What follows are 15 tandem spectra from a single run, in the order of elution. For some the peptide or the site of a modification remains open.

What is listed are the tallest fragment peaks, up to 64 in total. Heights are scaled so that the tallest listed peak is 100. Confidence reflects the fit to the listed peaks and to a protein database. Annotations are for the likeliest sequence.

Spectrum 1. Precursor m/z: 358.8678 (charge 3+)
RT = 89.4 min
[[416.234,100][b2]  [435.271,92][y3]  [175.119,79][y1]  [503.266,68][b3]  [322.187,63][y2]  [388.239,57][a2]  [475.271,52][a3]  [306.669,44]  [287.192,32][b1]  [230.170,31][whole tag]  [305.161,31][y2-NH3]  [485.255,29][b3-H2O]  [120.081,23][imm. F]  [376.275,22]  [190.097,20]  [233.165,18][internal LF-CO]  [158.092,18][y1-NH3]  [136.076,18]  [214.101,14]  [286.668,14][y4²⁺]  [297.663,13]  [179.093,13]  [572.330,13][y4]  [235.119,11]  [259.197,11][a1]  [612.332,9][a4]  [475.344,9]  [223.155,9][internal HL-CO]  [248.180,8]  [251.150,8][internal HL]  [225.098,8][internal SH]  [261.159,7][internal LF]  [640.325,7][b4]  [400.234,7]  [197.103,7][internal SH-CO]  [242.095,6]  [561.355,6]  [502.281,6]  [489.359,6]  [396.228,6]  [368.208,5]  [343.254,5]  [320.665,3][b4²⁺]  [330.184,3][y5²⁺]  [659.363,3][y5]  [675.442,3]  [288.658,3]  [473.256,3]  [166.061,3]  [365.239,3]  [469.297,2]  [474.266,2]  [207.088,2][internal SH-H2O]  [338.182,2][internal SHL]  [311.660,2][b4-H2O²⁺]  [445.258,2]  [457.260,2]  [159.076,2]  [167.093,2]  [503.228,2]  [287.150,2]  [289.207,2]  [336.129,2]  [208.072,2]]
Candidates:
  (tmt)-GESHLFR: secure, 99%
Precursor error: -0.5 ppm
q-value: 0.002
Species: Homo sapiens
Termini: one end was not made by the enzyme

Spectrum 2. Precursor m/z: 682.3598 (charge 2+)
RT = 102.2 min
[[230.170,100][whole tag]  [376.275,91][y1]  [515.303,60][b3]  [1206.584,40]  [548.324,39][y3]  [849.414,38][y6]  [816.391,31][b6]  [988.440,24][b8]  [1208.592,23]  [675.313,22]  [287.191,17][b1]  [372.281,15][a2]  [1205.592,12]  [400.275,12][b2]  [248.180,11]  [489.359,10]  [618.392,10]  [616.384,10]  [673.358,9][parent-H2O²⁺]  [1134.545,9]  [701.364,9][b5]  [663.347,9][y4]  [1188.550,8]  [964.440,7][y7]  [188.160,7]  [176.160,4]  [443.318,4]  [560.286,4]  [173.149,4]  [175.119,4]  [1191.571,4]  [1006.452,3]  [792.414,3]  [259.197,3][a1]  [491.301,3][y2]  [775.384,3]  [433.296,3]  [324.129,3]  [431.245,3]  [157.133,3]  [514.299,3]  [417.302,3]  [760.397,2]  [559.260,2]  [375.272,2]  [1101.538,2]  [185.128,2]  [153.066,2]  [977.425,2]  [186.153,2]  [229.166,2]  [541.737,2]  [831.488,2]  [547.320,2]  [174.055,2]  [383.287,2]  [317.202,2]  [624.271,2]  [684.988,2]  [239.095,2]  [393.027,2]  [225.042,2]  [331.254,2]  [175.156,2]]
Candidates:
  (tmt)-GLDGEDGDK(tmt): secure, 99%
Precursor error: +1.3 ppm
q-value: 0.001
Species: Homo sapiens
Termini: one end was not made by the enzyme

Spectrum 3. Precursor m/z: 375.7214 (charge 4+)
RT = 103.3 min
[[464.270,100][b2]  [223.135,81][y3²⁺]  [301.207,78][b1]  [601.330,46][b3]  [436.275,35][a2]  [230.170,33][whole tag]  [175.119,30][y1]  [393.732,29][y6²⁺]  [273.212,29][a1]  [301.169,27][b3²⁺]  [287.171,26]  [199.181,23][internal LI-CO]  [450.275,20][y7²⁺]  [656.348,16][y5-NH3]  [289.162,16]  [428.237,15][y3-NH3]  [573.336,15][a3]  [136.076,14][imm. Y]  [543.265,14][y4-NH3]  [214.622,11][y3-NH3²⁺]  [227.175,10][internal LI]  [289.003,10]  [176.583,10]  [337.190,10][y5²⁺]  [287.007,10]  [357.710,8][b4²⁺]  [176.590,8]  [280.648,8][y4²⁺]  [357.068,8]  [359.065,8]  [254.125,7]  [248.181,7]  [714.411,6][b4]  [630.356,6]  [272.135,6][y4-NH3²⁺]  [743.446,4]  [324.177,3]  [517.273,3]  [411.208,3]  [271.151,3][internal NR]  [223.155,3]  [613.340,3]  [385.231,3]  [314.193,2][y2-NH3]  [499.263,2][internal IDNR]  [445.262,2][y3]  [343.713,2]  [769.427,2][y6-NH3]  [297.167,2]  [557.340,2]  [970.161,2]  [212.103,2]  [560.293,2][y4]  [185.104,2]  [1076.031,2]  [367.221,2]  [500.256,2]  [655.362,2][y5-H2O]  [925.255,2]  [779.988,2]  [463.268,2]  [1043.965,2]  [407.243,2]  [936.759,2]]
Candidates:
  (tmt)-AYHLIIDNRR: secure, 99%
Precursor error: -0.4 ppm
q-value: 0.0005
Termini: one end was not made by the enzyme

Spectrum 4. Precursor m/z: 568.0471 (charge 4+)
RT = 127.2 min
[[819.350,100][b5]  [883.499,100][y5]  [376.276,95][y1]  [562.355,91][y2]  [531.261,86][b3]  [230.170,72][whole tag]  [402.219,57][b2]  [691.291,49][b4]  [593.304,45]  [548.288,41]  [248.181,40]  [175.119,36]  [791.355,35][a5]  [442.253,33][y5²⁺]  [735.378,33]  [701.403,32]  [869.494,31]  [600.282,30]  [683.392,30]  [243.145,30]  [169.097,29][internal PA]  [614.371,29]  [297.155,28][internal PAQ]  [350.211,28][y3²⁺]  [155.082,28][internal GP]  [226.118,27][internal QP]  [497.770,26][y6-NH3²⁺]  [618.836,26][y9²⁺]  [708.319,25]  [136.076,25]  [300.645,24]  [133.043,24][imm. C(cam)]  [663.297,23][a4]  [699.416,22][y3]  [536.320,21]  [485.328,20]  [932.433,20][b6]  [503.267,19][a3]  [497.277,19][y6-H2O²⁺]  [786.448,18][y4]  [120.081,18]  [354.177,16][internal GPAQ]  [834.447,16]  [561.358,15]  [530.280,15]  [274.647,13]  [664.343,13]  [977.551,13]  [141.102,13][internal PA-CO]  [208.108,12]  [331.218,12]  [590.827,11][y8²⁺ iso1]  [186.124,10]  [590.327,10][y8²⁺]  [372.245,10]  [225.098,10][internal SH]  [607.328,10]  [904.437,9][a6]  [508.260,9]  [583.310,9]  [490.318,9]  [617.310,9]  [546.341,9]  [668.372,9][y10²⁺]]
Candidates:
  (tmt)-GDEC(cam)QLVGPAQPSHWK(tmt) at M+2: secure, 99%
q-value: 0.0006
Species: Homo sapiens

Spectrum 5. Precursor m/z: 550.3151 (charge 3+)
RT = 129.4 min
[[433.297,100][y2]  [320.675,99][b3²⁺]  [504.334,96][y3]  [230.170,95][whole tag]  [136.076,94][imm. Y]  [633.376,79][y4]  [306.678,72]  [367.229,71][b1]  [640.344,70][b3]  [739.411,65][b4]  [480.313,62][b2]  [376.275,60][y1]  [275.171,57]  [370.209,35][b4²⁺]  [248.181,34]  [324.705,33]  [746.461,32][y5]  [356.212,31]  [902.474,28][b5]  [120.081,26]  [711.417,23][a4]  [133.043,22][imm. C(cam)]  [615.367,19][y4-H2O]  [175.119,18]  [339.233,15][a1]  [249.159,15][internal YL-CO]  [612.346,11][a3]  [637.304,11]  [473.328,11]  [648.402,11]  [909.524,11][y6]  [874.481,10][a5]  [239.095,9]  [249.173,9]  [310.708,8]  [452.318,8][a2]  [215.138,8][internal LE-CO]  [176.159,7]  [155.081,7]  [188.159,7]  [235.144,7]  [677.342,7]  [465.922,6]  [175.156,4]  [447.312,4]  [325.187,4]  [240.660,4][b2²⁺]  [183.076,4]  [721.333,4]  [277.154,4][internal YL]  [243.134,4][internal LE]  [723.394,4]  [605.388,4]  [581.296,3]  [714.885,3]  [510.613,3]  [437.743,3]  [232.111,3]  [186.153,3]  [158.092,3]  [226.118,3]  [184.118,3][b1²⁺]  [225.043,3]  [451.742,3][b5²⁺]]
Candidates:
  (tmt)-HLC(cam)VYLEAGK(tmt) at M+1: secure, 99%
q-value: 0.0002
Species: Homo sapiens

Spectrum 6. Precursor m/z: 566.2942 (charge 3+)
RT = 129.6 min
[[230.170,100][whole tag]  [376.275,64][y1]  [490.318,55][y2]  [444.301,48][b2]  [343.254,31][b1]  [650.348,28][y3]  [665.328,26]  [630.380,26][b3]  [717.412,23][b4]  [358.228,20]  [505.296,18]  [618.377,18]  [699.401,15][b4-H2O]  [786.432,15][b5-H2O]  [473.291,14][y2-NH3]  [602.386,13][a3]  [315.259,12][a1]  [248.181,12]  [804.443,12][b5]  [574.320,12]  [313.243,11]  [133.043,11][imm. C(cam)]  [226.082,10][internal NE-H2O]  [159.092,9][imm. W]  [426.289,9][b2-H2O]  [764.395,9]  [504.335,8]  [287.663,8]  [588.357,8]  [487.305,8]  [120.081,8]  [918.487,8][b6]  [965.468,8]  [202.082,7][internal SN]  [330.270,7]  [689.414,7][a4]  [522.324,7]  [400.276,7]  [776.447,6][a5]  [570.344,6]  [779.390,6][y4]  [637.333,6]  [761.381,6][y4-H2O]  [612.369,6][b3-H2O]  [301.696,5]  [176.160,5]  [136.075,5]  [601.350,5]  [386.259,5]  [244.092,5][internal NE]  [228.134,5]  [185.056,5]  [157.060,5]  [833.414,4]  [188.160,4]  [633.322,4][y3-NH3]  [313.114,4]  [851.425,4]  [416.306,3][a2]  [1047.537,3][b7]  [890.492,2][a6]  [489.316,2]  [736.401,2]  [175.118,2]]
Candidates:
  (tmt)-LTWSSNEC(cam)NK(tmt): secure, 99%
Precursor error: -2.8 ppm
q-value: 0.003
Species: Homo sapiens
Termini: one end was not made by the enzyme

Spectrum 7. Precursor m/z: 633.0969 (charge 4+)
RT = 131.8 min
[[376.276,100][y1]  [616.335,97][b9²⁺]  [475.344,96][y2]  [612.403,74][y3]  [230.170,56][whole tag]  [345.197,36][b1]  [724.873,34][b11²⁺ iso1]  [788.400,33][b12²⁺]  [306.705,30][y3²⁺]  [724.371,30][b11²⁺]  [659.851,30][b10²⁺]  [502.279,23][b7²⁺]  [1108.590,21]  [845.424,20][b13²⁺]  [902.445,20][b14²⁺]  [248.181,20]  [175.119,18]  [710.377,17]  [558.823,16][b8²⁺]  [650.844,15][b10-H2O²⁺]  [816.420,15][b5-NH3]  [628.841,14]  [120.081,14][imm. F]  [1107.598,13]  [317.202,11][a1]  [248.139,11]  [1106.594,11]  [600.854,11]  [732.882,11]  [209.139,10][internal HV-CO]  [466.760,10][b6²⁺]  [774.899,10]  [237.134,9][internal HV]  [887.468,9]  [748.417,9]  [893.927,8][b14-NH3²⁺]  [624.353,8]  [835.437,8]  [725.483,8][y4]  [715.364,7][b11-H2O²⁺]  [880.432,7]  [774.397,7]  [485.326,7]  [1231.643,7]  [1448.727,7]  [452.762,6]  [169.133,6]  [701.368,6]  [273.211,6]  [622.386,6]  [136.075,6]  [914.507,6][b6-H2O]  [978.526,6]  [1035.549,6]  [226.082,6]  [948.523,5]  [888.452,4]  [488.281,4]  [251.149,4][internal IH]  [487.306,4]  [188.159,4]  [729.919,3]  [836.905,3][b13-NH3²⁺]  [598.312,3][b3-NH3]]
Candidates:
  (tmt)-DNRFAVALDSEQNNIHVK(tmt) at M+1: secure, 99%
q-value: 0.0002
Species: Homo sapiens

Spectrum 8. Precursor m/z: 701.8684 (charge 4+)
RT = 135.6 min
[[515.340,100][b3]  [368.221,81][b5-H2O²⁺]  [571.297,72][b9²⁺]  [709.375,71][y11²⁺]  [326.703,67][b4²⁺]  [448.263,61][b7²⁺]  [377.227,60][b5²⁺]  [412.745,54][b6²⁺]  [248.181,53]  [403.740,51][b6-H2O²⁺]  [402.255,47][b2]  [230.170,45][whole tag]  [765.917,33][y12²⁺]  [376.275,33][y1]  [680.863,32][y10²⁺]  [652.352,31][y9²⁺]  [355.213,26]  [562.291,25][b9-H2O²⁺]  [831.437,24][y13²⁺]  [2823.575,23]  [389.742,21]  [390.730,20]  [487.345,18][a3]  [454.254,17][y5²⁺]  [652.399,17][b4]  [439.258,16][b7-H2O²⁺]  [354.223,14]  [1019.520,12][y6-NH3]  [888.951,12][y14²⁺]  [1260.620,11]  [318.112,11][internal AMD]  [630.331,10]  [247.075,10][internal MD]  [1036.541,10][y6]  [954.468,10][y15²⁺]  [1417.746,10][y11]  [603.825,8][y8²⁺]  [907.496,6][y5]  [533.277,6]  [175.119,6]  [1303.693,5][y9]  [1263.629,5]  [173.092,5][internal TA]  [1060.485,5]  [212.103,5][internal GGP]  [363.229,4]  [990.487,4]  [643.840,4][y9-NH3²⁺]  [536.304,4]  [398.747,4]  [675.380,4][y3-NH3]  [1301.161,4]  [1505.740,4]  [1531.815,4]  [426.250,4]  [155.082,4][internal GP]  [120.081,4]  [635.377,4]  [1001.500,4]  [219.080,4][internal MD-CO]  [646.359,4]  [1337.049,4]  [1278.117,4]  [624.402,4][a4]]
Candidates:
  (tmt)-TAIHTAAMDMLGGPGIESQC(cam)RK(tmt) at M+2: secure, 99%
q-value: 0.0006
Species: Homo sapiens

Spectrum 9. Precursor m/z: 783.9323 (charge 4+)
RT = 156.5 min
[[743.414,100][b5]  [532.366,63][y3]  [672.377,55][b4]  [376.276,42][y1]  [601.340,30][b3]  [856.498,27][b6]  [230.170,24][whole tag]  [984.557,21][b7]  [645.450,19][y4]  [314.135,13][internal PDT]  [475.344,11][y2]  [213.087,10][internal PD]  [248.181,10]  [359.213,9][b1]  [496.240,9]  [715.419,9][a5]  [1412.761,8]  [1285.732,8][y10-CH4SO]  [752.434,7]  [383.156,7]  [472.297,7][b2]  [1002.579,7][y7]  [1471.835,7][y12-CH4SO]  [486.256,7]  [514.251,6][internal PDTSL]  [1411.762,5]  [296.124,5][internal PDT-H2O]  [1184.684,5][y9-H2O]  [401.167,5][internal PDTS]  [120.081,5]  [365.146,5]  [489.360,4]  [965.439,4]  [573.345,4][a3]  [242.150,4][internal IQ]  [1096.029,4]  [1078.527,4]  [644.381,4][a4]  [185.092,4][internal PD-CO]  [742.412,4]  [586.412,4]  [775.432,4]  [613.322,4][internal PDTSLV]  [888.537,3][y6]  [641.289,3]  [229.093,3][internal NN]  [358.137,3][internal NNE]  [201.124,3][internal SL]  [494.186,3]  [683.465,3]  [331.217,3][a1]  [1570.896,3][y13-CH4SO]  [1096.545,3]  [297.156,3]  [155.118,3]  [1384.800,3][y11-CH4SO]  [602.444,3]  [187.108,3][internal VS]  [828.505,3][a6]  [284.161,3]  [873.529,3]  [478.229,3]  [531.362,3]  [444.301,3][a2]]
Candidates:
  (tmt)-ELEAAIQPDTSLVSVM(ox)TVNNEIGVK(tmt) at M+1: favoured, 80%
  (tmt)-ELEAAIQP(ox)DTSLVSVMTVNNEIGVK(tmt) at M+1: outside chance, 15%
Too few site-determining ions to place the modification firmly.
Species: Homo sapiens

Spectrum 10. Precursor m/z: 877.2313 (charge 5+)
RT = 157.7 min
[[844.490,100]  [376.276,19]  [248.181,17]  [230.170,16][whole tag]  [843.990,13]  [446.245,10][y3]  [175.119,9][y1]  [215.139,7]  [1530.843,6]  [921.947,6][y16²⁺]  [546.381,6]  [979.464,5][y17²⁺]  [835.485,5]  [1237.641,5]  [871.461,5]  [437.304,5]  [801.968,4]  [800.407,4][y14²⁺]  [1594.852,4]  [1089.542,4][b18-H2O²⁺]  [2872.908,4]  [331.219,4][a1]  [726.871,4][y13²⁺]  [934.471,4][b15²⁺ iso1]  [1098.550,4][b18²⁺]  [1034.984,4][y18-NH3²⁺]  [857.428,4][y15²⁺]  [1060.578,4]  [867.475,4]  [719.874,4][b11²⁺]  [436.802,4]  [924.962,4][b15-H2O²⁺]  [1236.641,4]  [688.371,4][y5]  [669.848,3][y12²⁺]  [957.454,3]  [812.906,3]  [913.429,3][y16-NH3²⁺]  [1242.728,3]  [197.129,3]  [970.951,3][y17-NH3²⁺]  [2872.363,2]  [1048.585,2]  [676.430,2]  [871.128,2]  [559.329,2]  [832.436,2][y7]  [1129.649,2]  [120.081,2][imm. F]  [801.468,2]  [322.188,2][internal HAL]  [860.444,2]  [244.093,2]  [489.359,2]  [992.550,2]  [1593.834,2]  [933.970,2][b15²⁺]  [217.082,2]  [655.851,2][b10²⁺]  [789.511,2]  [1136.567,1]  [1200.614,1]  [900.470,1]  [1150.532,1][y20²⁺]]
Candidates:
  (tmt)-EIGEATEHLTQLEADLTDVQDENFNANHALSGLERDR at M+2: probable, 90%
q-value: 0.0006
Species: Homo sapiens

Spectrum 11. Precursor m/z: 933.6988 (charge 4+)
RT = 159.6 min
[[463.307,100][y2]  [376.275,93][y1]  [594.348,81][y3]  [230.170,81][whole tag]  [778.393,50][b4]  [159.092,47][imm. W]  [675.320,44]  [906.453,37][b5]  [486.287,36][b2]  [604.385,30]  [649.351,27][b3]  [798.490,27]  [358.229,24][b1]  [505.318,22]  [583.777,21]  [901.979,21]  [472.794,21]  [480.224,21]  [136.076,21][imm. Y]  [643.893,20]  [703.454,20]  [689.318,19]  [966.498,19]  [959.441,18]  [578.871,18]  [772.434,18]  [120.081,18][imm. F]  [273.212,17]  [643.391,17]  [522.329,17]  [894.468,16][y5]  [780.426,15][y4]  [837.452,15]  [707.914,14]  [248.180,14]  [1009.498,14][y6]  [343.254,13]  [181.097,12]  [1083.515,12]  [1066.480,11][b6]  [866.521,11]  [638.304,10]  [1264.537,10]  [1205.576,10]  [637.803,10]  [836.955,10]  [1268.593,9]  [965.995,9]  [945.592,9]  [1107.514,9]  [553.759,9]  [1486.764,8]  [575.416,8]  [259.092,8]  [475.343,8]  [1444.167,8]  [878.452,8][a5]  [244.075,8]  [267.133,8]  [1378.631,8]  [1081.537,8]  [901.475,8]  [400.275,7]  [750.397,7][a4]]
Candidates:
  (tmt)-QQYEQC(cam)M(ox)DLQLFYRDTEQVDNWMSK(tmt) at M+2: probable, 85%
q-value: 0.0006
Species: Homo sapiens

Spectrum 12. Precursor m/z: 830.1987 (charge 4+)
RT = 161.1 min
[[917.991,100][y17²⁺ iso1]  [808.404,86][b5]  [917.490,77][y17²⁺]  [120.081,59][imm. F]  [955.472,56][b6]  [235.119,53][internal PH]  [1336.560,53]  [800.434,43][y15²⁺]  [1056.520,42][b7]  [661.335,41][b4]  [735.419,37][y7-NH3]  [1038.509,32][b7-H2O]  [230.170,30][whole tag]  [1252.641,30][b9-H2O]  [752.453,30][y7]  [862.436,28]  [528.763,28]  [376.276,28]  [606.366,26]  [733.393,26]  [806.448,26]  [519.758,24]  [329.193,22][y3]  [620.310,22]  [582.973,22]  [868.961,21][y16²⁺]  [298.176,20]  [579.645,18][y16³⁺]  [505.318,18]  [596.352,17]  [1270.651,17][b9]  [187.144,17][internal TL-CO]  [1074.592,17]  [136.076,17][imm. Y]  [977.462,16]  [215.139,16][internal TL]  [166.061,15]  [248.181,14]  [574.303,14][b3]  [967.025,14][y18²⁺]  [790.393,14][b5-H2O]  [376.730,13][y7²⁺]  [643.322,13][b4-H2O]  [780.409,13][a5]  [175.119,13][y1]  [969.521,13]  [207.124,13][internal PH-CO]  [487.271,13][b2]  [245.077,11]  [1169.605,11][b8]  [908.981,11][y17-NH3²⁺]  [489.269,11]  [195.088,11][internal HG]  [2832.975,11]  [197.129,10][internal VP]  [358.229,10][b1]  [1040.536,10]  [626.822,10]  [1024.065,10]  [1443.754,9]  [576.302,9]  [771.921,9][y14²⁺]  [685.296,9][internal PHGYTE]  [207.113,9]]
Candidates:
  (tmt)-QESSFFTLTIVPHGYTEVANIPVARPGR at M+2: secure, 99%
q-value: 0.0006
Species: Homo sapiens

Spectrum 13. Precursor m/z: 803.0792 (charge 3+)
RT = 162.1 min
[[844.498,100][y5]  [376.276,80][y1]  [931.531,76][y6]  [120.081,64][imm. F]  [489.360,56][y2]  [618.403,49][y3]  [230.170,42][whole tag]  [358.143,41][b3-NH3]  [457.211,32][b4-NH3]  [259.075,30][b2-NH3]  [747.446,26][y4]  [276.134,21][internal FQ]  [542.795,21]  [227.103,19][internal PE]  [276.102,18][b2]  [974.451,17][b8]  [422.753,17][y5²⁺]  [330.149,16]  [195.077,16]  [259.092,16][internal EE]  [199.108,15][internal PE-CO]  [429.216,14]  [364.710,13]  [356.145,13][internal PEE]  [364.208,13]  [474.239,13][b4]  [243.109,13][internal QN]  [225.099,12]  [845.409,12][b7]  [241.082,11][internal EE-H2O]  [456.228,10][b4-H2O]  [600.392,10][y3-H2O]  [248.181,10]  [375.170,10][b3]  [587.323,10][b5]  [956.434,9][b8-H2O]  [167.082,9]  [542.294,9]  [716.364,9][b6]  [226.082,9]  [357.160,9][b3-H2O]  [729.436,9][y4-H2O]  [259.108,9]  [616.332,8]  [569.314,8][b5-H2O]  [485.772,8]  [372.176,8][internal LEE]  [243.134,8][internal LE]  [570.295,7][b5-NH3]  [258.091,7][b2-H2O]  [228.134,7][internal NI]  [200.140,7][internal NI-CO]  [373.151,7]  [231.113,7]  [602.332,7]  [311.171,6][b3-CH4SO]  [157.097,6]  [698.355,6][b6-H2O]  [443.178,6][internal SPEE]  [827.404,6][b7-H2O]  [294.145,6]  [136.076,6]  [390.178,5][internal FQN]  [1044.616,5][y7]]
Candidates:
  QM(ox)VVLEEEFQNISPEELK(tmt): secure, 99%
Precursor error: -1.4 ppm
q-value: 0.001
Species: Homo sapiens

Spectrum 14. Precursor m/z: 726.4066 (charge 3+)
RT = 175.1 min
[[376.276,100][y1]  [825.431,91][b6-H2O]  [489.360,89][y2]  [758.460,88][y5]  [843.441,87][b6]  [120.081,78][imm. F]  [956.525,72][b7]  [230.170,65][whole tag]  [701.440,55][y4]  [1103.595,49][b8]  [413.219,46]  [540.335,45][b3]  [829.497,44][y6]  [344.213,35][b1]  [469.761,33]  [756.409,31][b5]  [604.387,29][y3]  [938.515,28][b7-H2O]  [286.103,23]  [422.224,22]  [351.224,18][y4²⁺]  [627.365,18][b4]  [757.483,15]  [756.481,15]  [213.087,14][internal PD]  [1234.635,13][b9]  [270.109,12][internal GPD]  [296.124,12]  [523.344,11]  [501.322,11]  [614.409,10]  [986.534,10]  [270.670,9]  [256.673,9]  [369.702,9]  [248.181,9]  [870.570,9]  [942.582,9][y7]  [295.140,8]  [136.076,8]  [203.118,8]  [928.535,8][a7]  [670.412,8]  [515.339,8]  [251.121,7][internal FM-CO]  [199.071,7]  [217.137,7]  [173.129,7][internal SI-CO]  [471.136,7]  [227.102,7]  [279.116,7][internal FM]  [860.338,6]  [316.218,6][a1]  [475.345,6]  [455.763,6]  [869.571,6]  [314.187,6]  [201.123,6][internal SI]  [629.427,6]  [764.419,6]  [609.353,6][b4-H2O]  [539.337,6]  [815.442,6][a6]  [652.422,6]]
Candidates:
  (tmt)-NPVSESIFMLAGPDLK(tmt) at M+1: secure, 99%
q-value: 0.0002
Species: Homo sapiens

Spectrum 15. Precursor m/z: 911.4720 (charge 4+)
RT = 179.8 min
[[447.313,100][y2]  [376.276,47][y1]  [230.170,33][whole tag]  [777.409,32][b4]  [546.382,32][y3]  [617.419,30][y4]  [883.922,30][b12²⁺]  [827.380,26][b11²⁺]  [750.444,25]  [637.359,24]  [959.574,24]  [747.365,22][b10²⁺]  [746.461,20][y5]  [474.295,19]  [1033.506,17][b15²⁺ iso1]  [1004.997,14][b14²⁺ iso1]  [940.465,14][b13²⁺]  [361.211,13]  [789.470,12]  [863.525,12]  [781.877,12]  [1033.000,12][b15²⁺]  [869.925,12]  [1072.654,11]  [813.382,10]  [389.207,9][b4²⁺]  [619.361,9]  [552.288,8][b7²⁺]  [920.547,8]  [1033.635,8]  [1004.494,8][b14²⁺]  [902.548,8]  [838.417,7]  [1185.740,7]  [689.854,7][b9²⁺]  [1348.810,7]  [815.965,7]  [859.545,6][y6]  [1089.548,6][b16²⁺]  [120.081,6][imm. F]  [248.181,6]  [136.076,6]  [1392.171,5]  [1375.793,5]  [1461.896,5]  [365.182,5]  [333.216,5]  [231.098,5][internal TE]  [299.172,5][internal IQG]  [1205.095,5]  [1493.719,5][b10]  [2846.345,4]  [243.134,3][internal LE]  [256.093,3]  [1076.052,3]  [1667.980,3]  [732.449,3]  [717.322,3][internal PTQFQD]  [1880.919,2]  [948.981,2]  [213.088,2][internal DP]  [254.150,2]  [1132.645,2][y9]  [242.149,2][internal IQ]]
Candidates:
  (tmt)-ERFDPTQFQDC(cam)IIQGLTETGTDLEAVAK(tmt) at M+2: secure, 99%
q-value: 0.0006
Species: Homo sapiens

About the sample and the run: Source species: Homo sapiens. Sample conditions: material: lung tissue; clinical group: never-smoker lung adenocarcinoma without EGFR or ALK alteration; extract: tryptic peptides, high-pH reversed-phase fraction, global proteome; fraction: 11. Enzymatic digestion was performed using trypsin. Fragmentation: HCD; instrument: Q Exactive.